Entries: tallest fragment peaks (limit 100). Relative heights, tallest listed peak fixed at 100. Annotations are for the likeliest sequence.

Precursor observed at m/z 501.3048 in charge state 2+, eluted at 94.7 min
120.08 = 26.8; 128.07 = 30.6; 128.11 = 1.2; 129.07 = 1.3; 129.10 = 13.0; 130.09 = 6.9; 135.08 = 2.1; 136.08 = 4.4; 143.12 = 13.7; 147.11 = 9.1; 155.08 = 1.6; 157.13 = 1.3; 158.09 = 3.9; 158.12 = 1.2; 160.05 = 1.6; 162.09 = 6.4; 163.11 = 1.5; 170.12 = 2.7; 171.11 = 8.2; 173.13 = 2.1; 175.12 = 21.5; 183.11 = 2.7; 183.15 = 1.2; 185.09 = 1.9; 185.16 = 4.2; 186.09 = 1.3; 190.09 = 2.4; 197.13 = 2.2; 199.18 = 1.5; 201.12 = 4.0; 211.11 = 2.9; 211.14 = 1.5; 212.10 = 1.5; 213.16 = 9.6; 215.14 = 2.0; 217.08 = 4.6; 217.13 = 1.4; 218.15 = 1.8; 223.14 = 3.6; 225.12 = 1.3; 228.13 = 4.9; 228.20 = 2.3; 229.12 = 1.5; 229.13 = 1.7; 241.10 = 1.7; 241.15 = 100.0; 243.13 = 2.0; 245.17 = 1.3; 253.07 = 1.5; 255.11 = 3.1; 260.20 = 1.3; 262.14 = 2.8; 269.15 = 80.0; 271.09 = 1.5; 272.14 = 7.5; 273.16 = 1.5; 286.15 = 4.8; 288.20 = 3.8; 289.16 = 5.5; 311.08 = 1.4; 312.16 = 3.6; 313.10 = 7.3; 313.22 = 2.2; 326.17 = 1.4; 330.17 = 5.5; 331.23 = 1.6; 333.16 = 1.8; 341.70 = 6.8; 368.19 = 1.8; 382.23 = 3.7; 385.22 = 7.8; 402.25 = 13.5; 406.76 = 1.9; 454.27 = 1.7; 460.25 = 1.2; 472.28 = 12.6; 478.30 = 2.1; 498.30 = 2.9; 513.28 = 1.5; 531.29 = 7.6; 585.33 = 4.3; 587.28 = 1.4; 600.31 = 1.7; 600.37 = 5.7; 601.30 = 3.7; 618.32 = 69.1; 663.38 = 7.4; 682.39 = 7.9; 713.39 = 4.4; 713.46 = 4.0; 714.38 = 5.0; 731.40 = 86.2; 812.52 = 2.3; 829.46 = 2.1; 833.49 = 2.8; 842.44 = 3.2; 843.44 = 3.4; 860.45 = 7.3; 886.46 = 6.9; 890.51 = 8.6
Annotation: 147.11 (y1); 262.14 (y2); 472.28 (y4); 600.37 (y5); 713.46 (y6); 812.52 (y7); 406.76 (y7^2); 190.09 (b1); 289.16 (b2); 129.10 (y1-H2O); 130.09 (y1-NH3); 454.27 (y4-H2O); 162.09 (a1); 120.08 (F immonium)
Possible sequences:
1) [Acetyl]-FVIKPIDK [0.40]
Neutral mass: 1000.595 Da

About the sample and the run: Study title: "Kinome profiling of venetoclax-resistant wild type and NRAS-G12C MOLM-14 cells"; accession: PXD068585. Sample from Homo sapiens. The sample: strain: MOLM-14; material: cells; genotype: NRAS G12C; extract: multiplexed kinase inhibitor bead enrichment. The peptides result from digestion with trypsin. The fragmentation method was HCD, and the measurements were made on Q Exactive HF.